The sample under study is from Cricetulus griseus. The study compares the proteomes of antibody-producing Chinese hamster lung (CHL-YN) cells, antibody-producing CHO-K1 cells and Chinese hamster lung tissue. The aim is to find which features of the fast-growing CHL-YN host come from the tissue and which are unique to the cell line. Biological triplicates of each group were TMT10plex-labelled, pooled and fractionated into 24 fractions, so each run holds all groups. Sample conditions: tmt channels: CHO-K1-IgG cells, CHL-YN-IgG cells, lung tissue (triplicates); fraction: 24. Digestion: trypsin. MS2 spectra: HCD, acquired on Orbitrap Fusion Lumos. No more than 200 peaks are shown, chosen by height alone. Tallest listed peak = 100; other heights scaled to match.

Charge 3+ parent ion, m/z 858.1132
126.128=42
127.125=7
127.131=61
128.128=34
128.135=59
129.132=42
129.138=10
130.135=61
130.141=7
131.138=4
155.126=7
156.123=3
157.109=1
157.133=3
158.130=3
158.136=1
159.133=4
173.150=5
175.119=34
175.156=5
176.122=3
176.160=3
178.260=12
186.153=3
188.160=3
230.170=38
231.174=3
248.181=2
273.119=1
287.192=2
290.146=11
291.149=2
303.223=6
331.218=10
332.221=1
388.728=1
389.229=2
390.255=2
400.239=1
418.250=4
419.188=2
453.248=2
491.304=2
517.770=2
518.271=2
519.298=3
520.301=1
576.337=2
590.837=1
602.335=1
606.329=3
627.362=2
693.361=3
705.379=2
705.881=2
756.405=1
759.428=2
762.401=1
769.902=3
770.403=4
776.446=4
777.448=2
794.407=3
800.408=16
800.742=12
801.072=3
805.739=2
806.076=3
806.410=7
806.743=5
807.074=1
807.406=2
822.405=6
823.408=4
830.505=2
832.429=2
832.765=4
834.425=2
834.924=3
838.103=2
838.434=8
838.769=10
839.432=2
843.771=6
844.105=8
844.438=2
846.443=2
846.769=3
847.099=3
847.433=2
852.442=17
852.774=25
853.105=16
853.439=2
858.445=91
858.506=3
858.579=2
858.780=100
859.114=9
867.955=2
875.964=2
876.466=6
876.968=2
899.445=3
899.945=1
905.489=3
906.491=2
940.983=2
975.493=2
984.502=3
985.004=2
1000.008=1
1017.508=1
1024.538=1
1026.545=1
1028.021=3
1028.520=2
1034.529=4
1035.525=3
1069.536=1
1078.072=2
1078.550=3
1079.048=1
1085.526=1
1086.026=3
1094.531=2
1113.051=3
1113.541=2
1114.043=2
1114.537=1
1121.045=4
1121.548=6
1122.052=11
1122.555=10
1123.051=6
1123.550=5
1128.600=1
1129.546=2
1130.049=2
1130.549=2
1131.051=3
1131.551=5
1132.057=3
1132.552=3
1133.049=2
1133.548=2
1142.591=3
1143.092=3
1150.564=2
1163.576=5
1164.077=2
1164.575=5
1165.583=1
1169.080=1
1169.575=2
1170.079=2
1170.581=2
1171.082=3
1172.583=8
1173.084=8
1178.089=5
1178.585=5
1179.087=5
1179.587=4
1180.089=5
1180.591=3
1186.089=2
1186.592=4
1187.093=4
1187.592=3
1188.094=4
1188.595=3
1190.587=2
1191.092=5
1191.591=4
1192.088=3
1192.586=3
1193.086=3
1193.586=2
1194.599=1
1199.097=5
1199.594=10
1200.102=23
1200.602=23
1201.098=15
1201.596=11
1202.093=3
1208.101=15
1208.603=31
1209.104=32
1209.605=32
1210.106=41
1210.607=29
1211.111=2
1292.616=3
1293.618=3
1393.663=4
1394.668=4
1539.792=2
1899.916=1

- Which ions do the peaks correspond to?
  175.119  y1 +R
290.146  y2 +D
419.188  y3 +E
776.446  y4 +K(tmt)
388.728  y4(2+)
905.489  y5 +E
453.248  y5(2+)
1034.529  y6 +E
517.770  y6(2+)
1163.576  y7 +E
1292.616  y8 +E
1393.663  y9 +T
875.964  y10(2+) +K(tmt)
1121.548  y15(2+)
331.218  b1 +(tmt)-T
418.250  b2 +S
519.298  b3 +T
606.329  b4 +S
693.361  b5 +S
822.405  b6 +E
705.379  b9(2+) +K(tmt)TE
769.902  b10(2+) +E
834.425  b11(2+) +E
157.109  y1-H2O
273.119  y2-NH3
1017.508  y6-NH3
975.493  y12-NH3(2+)
1069.536  y14-NH3(2+)
1113.051  y15-NH3(2+)
400.239  b2-H2O
1191.092  b15-NH3(2+)
303.223  a1
390.255  a2
491.304  a3
794.407  a6
852.442  p-NH3(3+)
602.335  internal-K(tmt)ED
230.170  tag ion
126.128  tag reporter
127.125  tag reporter
127.131  tag reporter
128.128  tag reporter
128.135  tag reporter
129.132  tag reporter
129.138  tag reporter
130.135  tag reporter
130.141  tag reporter
131.138  tag reporter
176.122  y1 isotope
231.174  tag ion isotope
291.149  y2 isotope
332.221  b1 isotope
518.271  y6(2+) isotope
520.301  b3 isotope
705.881  b9(2+) isotope
770.403  b10(2+) isotope
777.448  y4 isotope
823.408  b6 isotope
834.924  b11(2+) isotope
852.774  p-NH3(3+) isotope
853.105  p-NH3(3+) 2nd isotope
853.439  p-NH3(3+) 3rd isotope
906.491  y5 isotope
1035.525  y6 isotope
1122.052  y15(2+) isotope
1122.555  y15(2+) 2nd isotope
1123.051  y15(2+) 3rd isotope
1164.575  y7 isotope
1165.583  y7 2nd isotope
1191.591  b15-NH3(2+) isotope
1192.088  b15-NH3(2+) 2nd isotope
1192.586  b15-NH3(2+) 3rd isotope
1293.618  y8 isotope
1394.668  y9 isotope

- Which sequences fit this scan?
  (tmt)-TSTSSEK(tmt)TEEEEK(tmt)EDR
P(correct): 99%

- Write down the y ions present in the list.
  y1, y2, y3, y4, y5, y6, y7, y8, y9, y10 and y15.

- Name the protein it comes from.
  RNA helicase (LOC100766941, G3IG25), residues 40 to 55.

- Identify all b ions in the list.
  b1, b2, b3, b4, b5, b6, b9, b10 and b11.